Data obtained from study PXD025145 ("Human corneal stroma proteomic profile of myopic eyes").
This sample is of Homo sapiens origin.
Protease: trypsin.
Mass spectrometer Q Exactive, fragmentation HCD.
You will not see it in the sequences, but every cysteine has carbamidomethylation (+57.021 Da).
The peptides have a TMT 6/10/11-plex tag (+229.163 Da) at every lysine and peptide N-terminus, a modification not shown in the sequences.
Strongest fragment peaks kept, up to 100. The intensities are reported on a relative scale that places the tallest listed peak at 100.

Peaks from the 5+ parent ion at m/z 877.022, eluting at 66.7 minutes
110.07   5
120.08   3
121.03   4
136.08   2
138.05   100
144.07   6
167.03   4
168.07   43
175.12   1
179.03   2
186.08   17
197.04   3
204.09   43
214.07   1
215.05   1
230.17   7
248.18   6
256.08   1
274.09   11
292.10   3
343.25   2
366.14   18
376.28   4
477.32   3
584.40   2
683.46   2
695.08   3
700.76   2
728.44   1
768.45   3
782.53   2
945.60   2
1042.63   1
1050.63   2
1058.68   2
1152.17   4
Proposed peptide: LLQVVYLHSNN[+2278.8092]ITK picked at isotope +2 (0.90)
Calculated mass: 4378.0601 Da; Intensity explained: 90%; Backbone bonds with an ion: 8 of 13; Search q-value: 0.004; Source protein: Biglycan (BGN, P21810); Residues: 301-314; Species: Homo sapiens; Residues the ladder does not order: L2-Q3, H8-I12
Assignments: 110.07 is H immonium | 136.08 is Y immonium | 138.05 is ox HexNAc fragment | 144.07 is ox HexNAc fragment | 168.07 is ox HexNAc-2H2O | 186.08 is ox HexNAc-H2O | 204.09 is ox HexNAc | 230.17 is cleaved tag | 274.09 is ox NeuAc-H2O | 292.10 is ox NeuAc | 343.25 is b1+ | 366.14 is ox HexHexNAc | 376.28 is y1+ | 477.32 is y2+ | 584.40 is b3+ | 683.46 is b4+ | 700.76 is Y0+++ | 768.45 is Y1+++ | 782.53 is b5+ | 945.60 is b6+ | 1050.63 is Y0++ | 1058.68 is b7+ | 1152.17 is Y1++